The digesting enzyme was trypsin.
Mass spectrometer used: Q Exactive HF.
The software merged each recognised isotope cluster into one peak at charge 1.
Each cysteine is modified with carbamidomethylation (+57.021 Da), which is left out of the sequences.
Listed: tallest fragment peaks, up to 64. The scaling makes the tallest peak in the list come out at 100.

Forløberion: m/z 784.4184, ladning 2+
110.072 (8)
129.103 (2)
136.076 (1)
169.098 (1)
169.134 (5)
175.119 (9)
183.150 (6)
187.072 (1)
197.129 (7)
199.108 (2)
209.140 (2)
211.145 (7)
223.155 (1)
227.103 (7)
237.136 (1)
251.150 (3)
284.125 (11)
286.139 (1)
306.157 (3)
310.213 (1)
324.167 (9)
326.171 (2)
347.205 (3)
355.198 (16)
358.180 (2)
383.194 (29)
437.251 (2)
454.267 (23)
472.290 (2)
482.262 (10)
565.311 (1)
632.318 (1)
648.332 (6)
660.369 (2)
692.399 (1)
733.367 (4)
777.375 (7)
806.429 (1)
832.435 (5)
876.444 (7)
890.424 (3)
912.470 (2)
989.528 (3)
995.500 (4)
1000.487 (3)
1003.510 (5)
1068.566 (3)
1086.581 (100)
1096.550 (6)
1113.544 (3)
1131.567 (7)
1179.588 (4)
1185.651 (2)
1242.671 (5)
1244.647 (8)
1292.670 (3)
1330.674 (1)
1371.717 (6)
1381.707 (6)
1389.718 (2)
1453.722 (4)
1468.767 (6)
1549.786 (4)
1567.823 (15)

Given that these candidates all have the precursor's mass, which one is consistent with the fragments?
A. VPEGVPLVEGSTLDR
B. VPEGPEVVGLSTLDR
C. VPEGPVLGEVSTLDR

VPEGVPLVEGSTLDR, listed as A. b and y ions matched: 15 for A, 8 for B and 11 for C.

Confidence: very high
What each peak is:
ion	m/z
a2	169.13
y1	175.12
internal PL-CO	183.15
internal EG	187.07
b2	197.13
internal PE-CO	199.11
internal PL	211.15
internal PE	227.10
internal PEG	284.13
internal EGV	286.14
internal VPL	310.21
b3	326.17
a4	355.20
b4	383.19
a5	454.27
b5	482.26
y6	648.33
b7	692.40
y7	777.38
y8	876.44
y9	989.53
y10-H2O	1068.57
y10	1086.58
y11	1185.65
y12	1242.67
y13	1371.72
y14	1468.77